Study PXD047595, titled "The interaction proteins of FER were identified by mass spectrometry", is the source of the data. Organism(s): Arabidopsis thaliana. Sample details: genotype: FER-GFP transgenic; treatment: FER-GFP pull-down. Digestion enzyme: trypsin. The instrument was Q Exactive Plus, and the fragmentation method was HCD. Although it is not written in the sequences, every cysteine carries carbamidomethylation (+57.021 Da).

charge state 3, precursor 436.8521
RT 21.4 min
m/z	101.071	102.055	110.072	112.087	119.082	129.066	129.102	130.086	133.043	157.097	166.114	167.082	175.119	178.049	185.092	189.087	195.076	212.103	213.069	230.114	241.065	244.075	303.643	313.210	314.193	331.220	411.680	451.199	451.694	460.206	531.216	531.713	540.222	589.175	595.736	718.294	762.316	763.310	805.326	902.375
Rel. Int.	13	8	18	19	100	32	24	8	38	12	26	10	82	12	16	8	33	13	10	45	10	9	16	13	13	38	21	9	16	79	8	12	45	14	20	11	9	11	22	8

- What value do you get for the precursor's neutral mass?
  Multiplying (m/z − 1.00728) by 3 gives a neutral mass of 1307.534 Da.

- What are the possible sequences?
  TQCPSECDRR
Certainty: firm, 99%
Close rivals: nothing close

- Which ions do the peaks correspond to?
  175.119: y1, 460.206: y7^2, 230.114: b2, 540.222: y8^2, 331.220: y2, 133.043: imm(C(cam)), 166.114: y2^2, 805.326: y6-NH3, 411.680: y6^2, 595.736: y9-NH3^2, 112.087: imm(R-NH3), 451.694: y7-NH3^2, 185.092: int. PS, 303.643: y4^2, 314.193: y2-NH3, 212.103: b2-H2O, 101.071: imm(Q), 313.210: y2-H2O, 531.713: y8-NH3^2, 157.097: int. PS-CO, 718.294: y5-NH3, 167.082: int. PS-H2O, 451.199: y7-H2O^2, 102.055: imm(E), 902.375: y7-NH3, 531.216: y8-H2O^2

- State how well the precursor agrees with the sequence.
  The calculated m/z equals 436.8522; accordingly, the error equals -0.2 ppm.

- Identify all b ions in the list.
  b2.